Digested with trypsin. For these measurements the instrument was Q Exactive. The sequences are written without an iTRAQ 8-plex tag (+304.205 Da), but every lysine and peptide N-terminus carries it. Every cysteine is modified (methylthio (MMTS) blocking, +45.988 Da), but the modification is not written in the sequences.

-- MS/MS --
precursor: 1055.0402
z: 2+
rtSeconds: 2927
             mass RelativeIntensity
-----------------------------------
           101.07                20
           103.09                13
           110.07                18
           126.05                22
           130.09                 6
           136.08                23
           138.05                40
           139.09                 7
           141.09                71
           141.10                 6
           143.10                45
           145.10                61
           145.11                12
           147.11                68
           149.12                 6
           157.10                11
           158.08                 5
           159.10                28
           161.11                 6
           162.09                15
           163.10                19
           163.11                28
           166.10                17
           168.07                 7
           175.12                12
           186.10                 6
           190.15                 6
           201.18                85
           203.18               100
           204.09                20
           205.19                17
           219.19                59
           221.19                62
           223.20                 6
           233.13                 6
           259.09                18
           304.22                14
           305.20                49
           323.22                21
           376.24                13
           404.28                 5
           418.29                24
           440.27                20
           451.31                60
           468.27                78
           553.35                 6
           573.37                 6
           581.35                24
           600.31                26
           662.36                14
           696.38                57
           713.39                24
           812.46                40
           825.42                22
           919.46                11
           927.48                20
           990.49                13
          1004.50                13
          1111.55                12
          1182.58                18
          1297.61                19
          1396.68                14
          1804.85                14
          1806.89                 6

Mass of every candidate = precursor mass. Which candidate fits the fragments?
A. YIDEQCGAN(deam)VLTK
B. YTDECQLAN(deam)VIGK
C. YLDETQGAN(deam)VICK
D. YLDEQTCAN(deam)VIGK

It is C, YLDETQGAN(deam)VICK.

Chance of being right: 0.99
Assignments: 101.07 is Imm-Q; 136.08 is Imm-Y; 440.27 is a1; 451.31 is y1; 468.27 is b1; 553.35 is a2; 581.35 is b2; 600.31 is y2; 696.38 is b3; 713.39 is y3; 812.46 is y4; 825.42 is b4; 927.48 is y5; 1111.55 is b7; 1182.58 is b8; 1297.61 is b9; 1396.68 is b10